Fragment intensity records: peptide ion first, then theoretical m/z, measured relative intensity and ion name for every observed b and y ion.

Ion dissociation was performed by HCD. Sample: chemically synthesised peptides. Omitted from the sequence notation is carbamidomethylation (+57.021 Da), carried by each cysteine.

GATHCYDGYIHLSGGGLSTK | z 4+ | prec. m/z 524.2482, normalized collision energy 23
129.066 14 b2
147.113 4 y1
230.114 3 b3
248.160 1 y2
281.663 1 y6^2
310.174 1 y7^2
335.193 12 y3
345.637 3 b6^2
403.150 20 b7^2
411.559 1 y12^3
430.566 5 y13^3
431.661 3 b8^2
448.277 1 y4
468.909 1 y14^3
478.762 12 y10^2
527.203 3 b5
535.304 23 y11^2
562.320 3 y6
576.607 1 y16^3
616.835 12 y12^2
619.341 8 y7
622.293 8 y17^3
645.346 75 y13^2
649.960 26 b19^3
655.976 100 y18^3
679.655 3 y19^3
690.266 5 b6
702.859 36 y14^2
706.373 16 y8
784.391 2 y15^2
805.293 4 b7
819.457 9 y9
823.854 4 b16^2
864.406 8 y16^2
956.516 4 y10

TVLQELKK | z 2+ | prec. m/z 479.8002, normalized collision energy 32
147.113 7 y1
201.123 42 b2
275.208 12 y2
314.207 3 b3
379.742 14 y6^2
388.292 8 y3
429.276 4 y7^2
517.334 14 y4
645.393 22 y5
758.477 100 y6
857.545 5 y7

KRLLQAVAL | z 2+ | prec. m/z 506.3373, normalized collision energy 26
132.102 14 y1
203.139 53 y2
285.203 2 b2
302.207 4 y3
320.219 3 b5^2
355.737 30 b6^2
373.245 2 y4
405.271 100 b7^2
440.790 71 b8^2
501.303 1 y5
511.371 6 b4
639.430 16 b5
710.467 32 b6
809.536 69 b7
880.573 18 b8
883.572 2 y8

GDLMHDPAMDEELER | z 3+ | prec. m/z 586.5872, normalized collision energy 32
173.056 5 b2
175.119 35 y1
286.140 8 b3
304.162 21 y2
383.663 4 b7^2
417.246 41 y3
419.182 7 b8^2
546.288 56 y4
554.239 12 b5
669.266 39 b6
671.291 3 y11^2
675.331 50 y5
766.319 7 b7
790.358 100 y6
837.356 69 b8
921.398 35 y7
968.396 8 b9
992.435 4 y8
1083.423 6 b10
1089.488 7 y9

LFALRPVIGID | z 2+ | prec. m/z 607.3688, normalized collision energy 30
134.045 5 y1
247.129 13 y2
261.160 29 b2
304.150 5 y3
332.197 12 b3
399.255 3 b7^2
417.234 5 y4
455.797 2 b8^2
484.308 20 b9^2
540.850 2 b10^2
601.382 13 b5
613.356 5 y6
769.457 12 y7
797.503 19 b7
882.541 19 y8
910.587 29 b8
953.578 72 y9
967.609 100 b9
1080.693 5 b10
1100.646 10 y10

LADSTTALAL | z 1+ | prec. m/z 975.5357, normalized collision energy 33
132.102 1 y1
185.128 83 b2
203.139 17 y2
300.155 100 b3
316.223 9 y3
387.187 14 b4
488.235 14 b5
488.308 3 y5
589.283 70 b6
660.320 84 b7
773.404 19 b8
844.441 4 b9

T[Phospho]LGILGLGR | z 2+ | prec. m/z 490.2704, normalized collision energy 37
175.119 10 y1
232.140 4 y2
295.105 5 b2
345.224 4 y3
352.127 1 b3
402.246 44 y4
515.330 68 y5
628.414 100 y6
685.436 70 y7
798.520 24 y8

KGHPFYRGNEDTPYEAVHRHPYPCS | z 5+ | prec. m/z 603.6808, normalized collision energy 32
106.050 15 y1
162.095 2 b3^2
186.124 4 b2
266.081 22 y2
323.183 34 b3
363.133 100 y3
396.197 2 b10^3
434.539 15 b11^3
468.221 8 b12^3
526.197 3 y4
527.238 7 y8^2
529.270 3 b9^2
538.249 11 y13^3
576.772 5 y9^2
593.791 9 b10^2
623.249 8 y5
651.305 48 b11^2
676.812 16 y11^2
701.829 32 b12^2
730.367 4 b6
750.355 3 b13^2
752.363 6 b19^3
758.344 20 y12^2
760.308 2 y6
762.343 5 y19^3
798.049 7 b20^3
806.870 43 y13^2
830.400 2 b21^3
831.887 4 b14^2
857.394 3 y14^2
865.721 2 y21^3
896.408 4 b15^2
898.071 3 y22^3
916.409 5 y7
931.926 3 b16^2
979.429 14 y16^2
981.461 3 b17^2
1036.450 5 y17^2
1053.468 6 y8
1152.537 2 y9

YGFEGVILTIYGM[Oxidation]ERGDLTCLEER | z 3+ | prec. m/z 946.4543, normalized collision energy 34
175.119 80 y1
221.092 80 b2
304.162 100 y2
368.160 43 b3
433.204 17 y3
497.203 20 b4
546.288 11 y4
554.225 15 b5
624.804 33 y10^2
653.293 22 b6
689.325 13 y11^2
706.319 13 y5
762.843 4 y12^2
766.377 7 b7
791.353 13 y13^2
807.367 13 y6
872.885 24 y14^2
920.451 76 y7
929.427 15 y15^2
979.951 50 y16^2
1035.478 7 y8
1036.493 65 y17^2
1092.499 24 y9
1093.035 63 y18^2
1142.569 11 y19^2
1146.537 4 b20^2
1171.080 43 y20^2
1235.601 17 y21^2
1337.646 4 y23^2

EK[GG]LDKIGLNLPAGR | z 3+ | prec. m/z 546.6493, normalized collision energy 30
175.119 4 y1
200.619 15 y4^2
232.140 2 y2
257.161 2 y5^2
303.178 5 y3
372.188 4 b2
400.230 100 y4
455.777 1 y9^2
485.272 2 b3
513.314 14 y5
519.825 5 y10^2
563.317 2 b9^2
577.338 9 y11^2
627.357 22 y6
633.880 20 y12^2
728.394 1 b5
740.441 4 y7
754.949 1 y13^2
797.463 18 y8
841.478 1 b6
898.499 1 b7
910.547 4 y9
1011.583 1 b8
1125.626 1 b9

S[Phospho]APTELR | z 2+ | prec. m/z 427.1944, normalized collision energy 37
175.119 20 y1
288.203 41 y2
308.177 49 y5^2
417.246 22 y3
518.293 100 y4
615.346 60 y5
686.383 5 y6

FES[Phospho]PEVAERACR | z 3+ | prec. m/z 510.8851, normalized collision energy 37
175.119 45 y1
277.118 13 b2
281.648 11 y4^2
335.150 3 y2
381.687 25 y6^2
406.187 13 y3
431.222 56 y7^2
444.117 4 b3
495.743 37 y8^2
544.269 100 y9^2
562.288 3 y4
762.368 4 y6